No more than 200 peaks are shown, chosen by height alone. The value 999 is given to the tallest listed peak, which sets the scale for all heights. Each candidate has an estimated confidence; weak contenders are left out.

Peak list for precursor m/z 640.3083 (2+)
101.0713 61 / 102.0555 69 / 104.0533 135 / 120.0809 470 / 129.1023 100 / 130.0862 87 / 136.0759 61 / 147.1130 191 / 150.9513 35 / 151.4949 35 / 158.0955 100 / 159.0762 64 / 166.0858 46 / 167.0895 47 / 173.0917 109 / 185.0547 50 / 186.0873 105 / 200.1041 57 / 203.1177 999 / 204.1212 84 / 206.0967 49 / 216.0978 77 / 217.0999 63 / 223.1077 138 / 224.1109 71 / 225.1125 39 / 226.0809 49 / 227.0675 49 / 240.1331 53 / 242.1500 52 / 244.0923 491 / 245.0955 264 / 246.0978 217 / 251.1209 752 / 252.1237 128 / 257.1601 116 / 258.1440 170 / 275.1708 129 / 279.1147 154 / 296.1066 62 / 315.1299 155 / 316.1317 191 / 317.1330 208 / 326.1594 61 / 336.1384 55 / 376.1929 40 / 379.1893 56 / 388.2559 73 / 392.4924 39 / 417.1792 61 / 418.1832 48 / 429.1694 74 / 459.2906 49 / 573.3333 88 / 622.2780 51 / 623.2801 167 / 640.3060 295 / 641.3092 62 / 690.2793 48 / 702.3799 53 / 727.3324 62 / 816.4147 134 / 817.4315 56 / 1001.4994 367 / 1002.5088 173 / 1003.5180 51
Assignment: FMGQNENAIQK [0.99]
Mods: none
Formula: C54H86N16O18S
Calculated monoisotopic mass: 1278.6027 Da
Mass error: -0.5 ppm
Matched intensity: 56%
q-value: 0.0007
Measured neutral mass: 1278.602 Da
Assigned peaks:
101.0713,imm(Q)
102.0555,imm(E)
104.0533,imm(M)
120.0809,imm(F)
129.1023,y1-H2O+
130.0862,y1-NH3+
147.1130,y1+
186.0873,internal GQ
216.0978,internal NE-CO
226.0809,internal NE-H2O
242.1500,internal IQ
244.0923,internal NE
251.1209,a2+
252.1237,a2+ iso1
257.1601,y2-H2O+
258.1440,y2-NH3+
275.1708,y2+
279.1147,b2+
315.1299,internal ENA
336.1384,b3+
388.2559,y3+
429.1694,internal GQNE
459.2906,y4+
573.3333,y5+
640.3060,p++
702.3799,y6+
816.4147,y7+
1001.4994,y9+
1002.5088,y9+ iso1
1003.5180,y9+ iso2

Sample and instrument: Digest: trypsin. The instrument in this experiment was Q Exactive HF; ions were fragmented by HCD.